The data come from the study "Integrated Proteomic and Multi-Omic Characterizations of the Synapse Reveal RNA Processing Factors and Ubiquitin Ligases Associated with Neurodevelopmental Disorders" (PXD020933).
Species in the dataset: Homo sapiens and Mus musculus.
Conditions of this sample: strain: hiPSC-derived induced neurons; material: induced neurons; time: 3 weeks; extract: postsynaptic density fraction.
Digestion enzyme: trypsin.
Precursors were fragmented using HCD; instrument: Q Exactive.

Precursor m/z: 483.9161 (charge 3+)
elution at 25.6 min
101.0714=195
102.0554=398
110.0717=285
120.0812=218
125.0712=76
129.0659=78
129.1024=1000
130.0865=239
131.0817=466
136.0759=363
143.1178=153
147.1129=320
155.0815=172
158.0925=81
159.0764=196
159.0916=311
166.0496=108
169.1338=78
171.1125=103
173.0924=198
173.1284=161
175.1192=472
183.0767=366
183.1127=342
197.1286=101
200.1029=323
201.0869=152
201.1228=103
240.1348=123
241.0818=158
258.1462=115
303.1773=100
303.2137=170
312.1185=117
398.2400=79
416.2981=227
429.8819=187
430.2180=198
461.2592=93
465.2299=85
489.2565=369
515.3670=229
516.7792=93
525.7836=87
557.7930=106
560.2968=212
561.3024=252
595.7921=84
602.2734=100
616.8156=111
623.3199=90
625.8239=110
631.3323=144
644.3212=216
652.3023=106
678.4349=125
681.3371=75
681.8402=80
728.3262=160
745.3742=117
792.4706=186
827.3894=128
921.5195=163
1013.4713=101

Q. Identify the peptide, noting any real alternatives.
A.
1. AQEAEENYVIKR (almost certain, 99%)

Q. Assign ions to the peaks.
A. y1 = 175.1192, y2 = 303.2137, y3 = 416.2981, y4 = 515.3670, y5 = 678.4349, y6 = 792.4706, y7 = 921.5195, y7²⁺ = 461.2592, y8²⁺ = 525.7836, y9²⁺ = 561.3024, y10²⁺ = 625.8239, b2 = 200.1029, y1-NH3 = 158.0925, y8-H2O²⁺ = 516.7792, y10-H2O²⁺ = 616.8156, y11-NH3²⁺ = 681.3371, b2-NH3 = 183.0767, b3-NH3 = 312.1185, Imm-Q = 101.0714, Imm-E = 102.0554, Imm-Y = 136.0759, y11-NH3²⁺ isotope = 681.8402

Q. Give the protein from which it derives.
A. EVI5-like protein (EVI5L, Q96CN4, Homo sapiens), residues 406 to 417; it is shared, with other genes numbering 1.